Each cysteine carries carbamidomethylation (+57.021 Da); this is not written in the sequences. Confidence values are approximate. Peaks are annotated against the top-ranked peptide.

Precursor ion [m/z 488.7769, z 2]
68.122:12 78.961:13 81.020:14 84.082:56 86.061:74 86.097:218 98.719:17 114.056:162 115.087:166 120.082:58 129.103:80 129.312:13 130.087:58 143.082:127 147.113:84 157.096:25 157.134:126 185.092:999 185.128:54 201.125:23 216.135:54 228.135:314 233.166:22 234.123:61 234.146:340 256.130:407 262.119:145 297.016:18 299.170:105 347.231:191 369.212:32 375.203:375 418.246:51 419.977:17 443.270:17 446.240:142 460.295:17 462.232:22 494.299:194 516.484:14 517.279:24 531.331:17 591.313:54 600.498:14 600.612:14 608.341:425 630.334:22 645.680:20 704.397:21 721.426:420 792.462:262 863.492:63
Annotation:
m/z 84.082: K-NH3 immonium
m/z 86.061: a1+
m/z 86.097: L/I immonium
m/z 114.056: b1+
m/z 115.087: int AA-CO
m/z 120.082: F immonium
m/z 129.103: y1-H2O+
m/z 130.087: y1-NH3+
m/z 143.082: int AA
m/z 147.113: y1+
m/z 157.096: a2+
m/z 157.134: int AL-CO
m/z 185.092: b2+
m/z 185.128: int AL
m/z 201.125: int IS
m/z 216.135: y2-H2O+
m/z 228.135: a3+
m/z 234.123: int NF-CO
m/z 234.146: y2+
m/z 256.130: b3+
m/z 262.119: int NF
m/z 299.170: int ALN
m/z 347.231: y3+
m/z 369.212: b4+
m/z 375.203: int LNF
m/z 446.240: int ALNF
m/z 462.232: int NFIS
m/z 494.299: y4+
m/z 591.313: y5-NH3+
m/z 608.341: y5+
m/z 630.334: b6+
m/z 704.397: y6-NH3+
m/z 721.426: y6+
m/z 792.462: y7+
m/z 863.492: y8+
Best match: [+42.0106]-AAALNFISK - 99%
Precursor error: +0.3 ppm | Intensity explained: 95% | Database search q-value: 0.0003 | Protein's organism: Verticillium dahliae | Order not shown by the fragments: none

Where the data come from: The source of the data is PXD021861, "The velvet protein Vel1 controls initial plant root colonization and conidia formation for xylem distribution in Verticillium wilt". Organism: Verticillium dahliae JR2. Sample details: strain: JR2; material: mycelium; medium: potato dextrose medium; time: 72 h growth; extract: GFP-Trap affinity pull-down. Protease used: trypsin. Instrument used: Q Exactive HF. Fragment peaks have been charge-reduced to 1+ wherever their charge could be determined.